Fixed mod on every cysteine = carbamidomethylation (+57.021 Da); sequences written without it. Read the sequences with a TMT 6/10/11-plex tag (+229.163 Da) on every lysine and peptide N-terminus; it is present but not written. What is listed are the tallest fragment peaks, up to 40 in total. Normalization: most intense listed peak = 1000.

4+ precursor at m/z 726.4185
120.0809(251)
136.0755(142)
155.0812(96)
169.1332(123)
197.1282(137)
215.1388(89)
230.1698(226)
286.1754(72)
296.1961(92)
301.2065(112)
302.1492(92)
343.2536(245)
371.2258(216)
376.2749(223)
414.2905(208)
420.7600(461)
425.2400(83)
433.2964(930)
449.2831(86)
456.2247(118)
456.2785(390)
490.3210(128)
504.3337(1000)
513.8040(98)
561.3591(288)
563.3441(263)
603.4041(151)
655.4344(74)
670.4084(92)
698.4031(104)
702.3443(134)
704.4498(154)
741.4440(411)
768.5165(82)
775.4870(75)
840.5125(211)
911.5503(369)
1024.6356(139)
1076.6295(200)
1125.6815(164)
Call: NIVGGAVALTPVVENYPGFATVAGK
P(correct): 98%
Modifications: only the fixed ones | Chemical formula: C128[13C]8H218N30[15N]2O37 | Share of listed intensity explained: 66% | Neutral mass: 2901.645 Da | Order not fixed by the main ion series: N1-G5, P11-Y16, P17-F19
Annotated peaks:
120.0809  imm. F
136.0755  imm. Y
155.0812  int(PG)
169.1332  int(PV-CO)
197.1282  int(PV)
215.1388  int(LT)
230.1698  cleaved tag
286.1754  int(ALT)
296.1961  int(PVV)
302.1492  int(PGF)
376.2749  y1
425.2400  int(PVVE)
433.2964  y2
504.3337  y3
603.4041  y4
670.4084  b5
702.3443  int(PVVENY)
704.4498  y5
741.4440  b6
775.4870  y6
840.5125  b7
911.5503  b8
1024.6356  b9
1076.6295  y9
1125.6815  b10

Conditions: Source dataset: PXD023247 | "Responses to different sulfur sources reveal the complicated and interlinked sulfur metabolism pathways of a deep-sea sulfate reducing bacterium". Sampled organism(s): Oceanidesulfovibrio marinus. The protease here was trypsin. The instrument in this experiment was Q Exactive Plus; ions were fragmented by HCD.